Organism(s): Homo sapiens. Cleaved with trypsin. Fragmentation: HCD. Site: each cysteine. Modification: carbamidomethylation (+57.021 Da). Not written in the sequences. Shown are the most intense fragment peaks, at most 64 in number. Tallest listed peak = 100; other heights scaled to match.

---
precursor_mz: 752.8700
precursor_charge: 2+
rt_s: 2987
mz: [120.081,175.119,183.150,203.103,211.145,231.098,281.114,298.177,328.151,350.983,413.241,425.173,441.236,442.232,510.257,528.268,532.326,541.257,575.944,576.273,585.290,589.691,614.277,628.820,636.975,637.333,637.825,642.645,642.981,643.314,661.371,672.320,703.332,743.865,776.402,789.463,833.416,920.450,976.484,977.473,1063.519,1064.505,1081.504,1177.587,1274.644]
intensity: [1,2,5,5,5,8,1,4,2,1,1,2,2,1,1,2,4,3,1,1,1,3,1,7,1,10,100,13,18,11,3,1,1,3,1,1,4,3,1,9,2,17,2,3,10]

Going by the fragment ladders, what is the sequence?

From precursor m/z 752.8700 and charge 2+, the neutral mass comes to 1503.725 Da.

The y ions, taken from the C-terminus, build up from water plus a proton (19.018):
y1 175.119: +156.101 = R
y ion 532.326: +357.207 = an unassigned stretch
y ion 661.371: +129.045 = perhaps E
y ion 776.402: +115.031 = D
y ion 833.416: +57.014 = G
y ion 920.450: +87.034 = S
y ion 977.473: +57.023 = G
y ion 1064.505: +87.032 = S
y ion 1177.587: +113.082 = L/I
y ion 1274.644: +97.057 = P
From the last y ion to the whole peptide (MH+): 230.09 = a gap, perhaps E + T

From the N-terminus, the b series, with one proton (1.007) as its origin:
b2 231.098: +230.091 = a gap, perhaps E + T, or M + V
b3 328.151: +97.053 = P
b4 441.236: +113.085 = L/I
b5 528.268: +87.032 = S
b6 585.290: +57.022 = G
b7 672.320: +87.030 = S

The steps fix [gap 230.091]PLSGSGD[gap 129.045][gap 357.207]R, where a mass stands for residues that they leave open. L is written for L/I.

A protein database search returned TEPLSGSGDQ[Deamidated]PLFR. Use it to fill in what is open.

The gap of 230.091 is TE, calculated 230.090.
The gap of 129.045 is Q[Deamidated], calculated 129.043.
The gap of 357.207 is PLF, calculated 357.205.
Total: 1503.721 Da calculated, 1503.725 Da from the precursor.

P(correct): 99%
Matched peaks:
mz,ion
175.119,y1
532.326,y4
661.371,y5
776.402,y6
833.416,y7
920.450,y8
977.473,y9
1064.505,y10
1177.587,y11
1274.644,y12
637.825,y12++
231.098,b2
328.151,b3
441.236,b4
528.268,b5
585.290,b6
672.320,b7
628.820,y12-H2O++
510.257,b5-H2O
203.103,a2
413.241,a4
743.865,parent-H2O++
183.150,int. PL-CO
211.145,int. PL
298.177,int. PLS
442.232,int. PLSGS
120.081,immonium F